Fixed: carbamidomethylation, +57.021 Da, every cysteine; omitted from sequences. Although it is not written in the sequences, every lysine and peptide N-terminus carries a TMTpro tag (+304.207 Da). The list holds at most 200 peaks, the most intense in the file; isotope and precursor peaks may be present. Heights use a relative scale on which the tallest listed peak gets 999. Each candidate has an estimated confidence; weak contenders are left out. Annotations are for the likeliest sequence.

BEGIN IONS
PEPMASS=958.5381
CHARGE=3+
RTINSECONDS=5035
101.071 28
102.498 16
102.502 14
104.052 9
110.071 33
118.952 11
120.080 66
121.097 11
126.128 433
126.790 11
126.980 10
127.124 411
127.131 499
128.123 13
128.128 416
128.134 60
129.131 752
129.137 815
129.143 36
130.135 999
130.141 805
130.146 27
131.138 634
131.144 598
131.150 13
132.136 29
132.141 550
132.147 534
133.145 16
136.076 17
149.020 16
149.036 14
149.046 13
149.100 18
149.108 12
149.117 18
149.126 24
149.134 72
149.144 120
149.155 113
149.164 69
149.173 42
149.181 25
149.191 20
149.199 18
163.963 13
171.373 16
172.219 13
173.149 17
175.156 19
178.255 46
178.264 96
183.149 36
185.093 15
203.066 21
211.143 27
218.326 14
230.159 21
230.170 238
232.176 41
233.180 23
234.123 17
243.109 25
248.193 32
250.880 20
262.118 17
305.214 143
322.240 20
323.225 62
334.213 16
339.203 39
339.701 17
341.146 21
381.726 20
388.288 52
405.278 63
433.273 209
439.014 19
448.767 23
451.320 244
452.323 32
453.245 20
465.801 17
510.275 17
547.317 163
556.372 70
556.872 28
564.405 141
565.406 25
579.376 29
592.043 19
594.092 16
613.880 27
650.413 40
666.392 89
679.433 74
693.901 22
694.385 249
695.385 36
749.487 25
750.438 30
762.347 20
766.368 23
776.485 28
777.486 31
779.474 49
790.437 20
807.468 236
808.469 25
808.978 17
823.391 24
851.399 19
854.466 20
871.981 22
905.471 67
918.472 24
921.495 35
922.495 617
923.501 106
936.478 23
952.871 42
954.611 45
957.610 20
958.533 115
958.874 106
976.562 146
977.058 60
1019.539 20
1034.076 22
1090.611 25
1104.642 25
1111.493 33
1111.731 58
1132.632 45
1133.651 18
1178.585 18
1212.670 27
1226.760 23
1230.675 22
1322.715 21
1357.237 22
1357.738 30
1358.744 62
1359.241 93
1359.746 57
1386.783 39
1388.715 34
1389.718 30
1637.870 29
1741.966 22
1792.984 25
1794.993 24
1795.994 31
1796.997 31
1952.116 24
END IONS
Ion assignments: y_1 at 451.320; y_2 at 564.405; y_3 at 679.433; y_4 at 1111.731; y_4^2 at 556.372; y_5 at 1226.760; y_5^2 at 613.880; y_6 at 1386.783; y_6^2 at 693.901; y_7^2 at 750.438; y_9 at 1741.966; y_11 at 1952.116; y_11^2 at 976.562; y_12^2 at 1034.076; y_13^2 at 1090.611; b_1 at 433.273; b_2 at 547.317; b_3 at 694.385; b_4 at 807.468; b_5 at 922.495; b_6 at 1019.539; b_7 at 1132.632; y_15-NH3^2 at 1212.670; b_4-NH3 at 790.437; b_5-NH3 at 905.471; a_1 at 405.278; a_3 at 666.392; a_4 at 779.474; a_7 at 1104.642; p-NH3^3 at 952.871; p^3 at 958.533; int. PL-CO at 183.149; int. PL at 211.143; int. NF-CO at 234.123; int. QN at 243.109; int. NF at 262.118; int. PLQ at 339.203; int. PLQN at 453.245; int. CDKD at 823.391; immonium Q at 101.071; immonium F at 120.080; cleaved tag at 305.214; reporter ion at 126.128; reporter ion at 127.124; reporter ion at 127.131; reporter ion at 128.123; reporter ion at 128.128; reporter ion at 128.134; reporter ion at 129.131; reporter ion at 129.137; reporter ion at 129.143; reporter ion at 130.135; reporter ion at 130.141; reporter ion at 130.146; reporter ion at 131.138; reporter ion at 131.144; reporter ion at 131.150; reporter ion at 132.136; reporter ion at 132.141; reporter ion at 132.147; reporter ion at 133.145; y_1 13C at 452.323; y_4^2 13C at 556.872; y_2 13C at 565.406; b_3 13C at 695.385; b_4 13C at 808.469; b_5 13C at 923.501; p^3 13C at 958.874; y_11^2 13C at 977.058
Likeliest peptide: QNFIDPLQNLCDKDLK
Confidence: very high, 99%
PTMs: only the fixed ones
Calculated mass: 2872.5939 Da
Explained intensity: 81%
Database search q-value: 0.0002
Measured neutral mass: 2872.592 Da

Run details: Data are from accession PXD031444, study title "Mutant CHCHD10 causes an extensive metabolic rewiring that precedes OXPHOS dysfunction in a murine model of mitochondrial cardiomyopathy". Source organism: Mus musculus. The protease here was trypsin. Fragmentation was carried out by HCD, with Orbitrap Fusion Lumos as the instrument.